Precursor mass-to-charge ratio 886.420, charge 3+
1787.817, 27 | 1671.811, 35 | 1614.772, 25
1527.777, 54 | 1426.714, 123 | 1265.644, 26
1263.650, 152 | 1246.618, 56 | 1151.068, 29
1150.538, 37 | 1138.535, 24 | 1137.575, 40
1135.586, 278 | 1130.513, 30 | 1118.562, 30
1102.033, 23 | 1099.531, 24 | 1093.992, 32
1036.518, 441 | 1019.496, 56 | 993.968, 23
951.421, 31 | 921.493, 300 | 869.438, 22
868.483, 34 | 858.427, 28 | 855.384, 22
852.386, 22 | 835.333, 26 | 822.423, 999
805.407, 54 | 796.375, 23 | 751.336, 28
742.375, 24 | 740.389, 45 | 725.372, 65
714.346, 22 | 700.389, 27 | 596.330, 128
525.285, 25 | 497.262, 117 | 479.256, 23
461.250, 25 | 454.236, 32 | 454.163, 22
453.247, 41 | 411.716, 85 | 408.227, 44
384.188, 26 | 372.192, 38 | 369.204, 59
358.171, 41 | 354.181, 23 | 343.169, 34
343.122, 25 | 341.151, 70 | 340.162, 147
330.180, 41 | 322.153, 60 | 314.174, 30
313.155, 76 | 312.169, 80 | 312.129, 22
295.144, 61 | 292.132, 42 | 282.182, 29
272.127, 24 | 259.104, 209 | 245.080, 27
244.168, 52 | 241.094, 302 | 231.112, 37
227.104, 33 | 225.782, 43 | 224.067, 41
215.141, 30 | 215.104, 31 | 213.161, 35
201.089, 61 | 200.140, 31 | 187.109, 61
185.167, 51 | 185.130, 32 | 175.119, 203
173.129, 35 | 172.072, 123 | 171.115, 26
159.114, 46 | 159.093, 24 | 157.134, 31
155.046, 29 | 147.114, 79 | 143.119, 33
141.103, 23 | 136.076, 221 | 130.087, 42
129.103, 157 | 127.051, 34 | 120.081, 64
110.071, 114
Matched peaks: y1 +R at 175.119, y3 +GH at 369.204, y4 +Q at 497.262, y5 +V at 596.330, y6 +E at 725.372, y7 +P at 822.423, y7^2 at 411.716, y8 +V at 921.493, y8^2 at 461.250, y9 +D at 1036.518, y10 +V at 1135.586, y11 +Q at 1263.650, y12 +Y at 1426.714, y13 +T at 1527.777, y15 +GS at 1671.811, y18^2 +AED at 993.968, y20^2 +AE at 1093.992, y21^2 +L at 1150.538, b2 +GN at 172.072, b3 +S at 259.104, b4 +V at 358.171, b8 at 742.375, y6-H2O^2 at 354.181, y7-NH3 at 805.407, y9-NH3 at 1019.496, y10-NH3 at 1118.562, y11-NH3 at 1246.618, b2-NH3 at 155.046, b3-H2O at 241.094, b4-H2O at 340.162, b4-NH3 at 341.151, b5-H2O at 453.247, b5-NH3 at 454.236, a3 at 231.112, a4 at 330.180, internal LA-CO at 157.134, internal SV-CO at 159.114, internal LA at 185.130, internal VL-CO at 185.167, internal SV at 187.109, internal AE at 201.089, internal VL at 213.161, internal VD at 215.104, internal PE at 227.104, internal ED at 245.080, internal AEA at 272.127, internal YQ at 292.132, internal LAE at 314.174, imm H at 110.071, imm Y at 136.076
What it could be: {"GNSVLAEAEDGSTYQVDVPEVQGHR": 0.99}
Modifications: none; Formula: C111H173N33O43; Explained intensity: 74%; Backbone bonds with an ion: 19 of 24; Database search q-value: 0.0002

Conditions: Digest: trypsin. Peptide fragmentation: HCD.